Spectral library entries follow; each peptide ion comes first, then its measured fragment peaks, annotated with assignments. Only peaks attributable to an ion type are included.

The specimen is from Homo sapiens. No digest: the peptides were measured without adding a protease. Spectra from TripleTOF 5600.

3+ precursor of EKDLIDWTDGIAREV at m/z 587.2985
235.114 72 b4-NH3^2
247.122 72 y2
355.158 102 b3-H2O
357.211 76 int(KDL)
373.166 175 b3
457.226 167 int(DLID)
468.247 211 b4-H2O
474.268 654 y4
644.368 999 y6
670.334 87 b12-H2O^2
694.372 89 y12^2
714.358 180 b6
759.395 960 y7
821.894 63 b14^2
860.431 413 y8
1046.518 170 y9
1173.521 107 b10
ID confidence: confident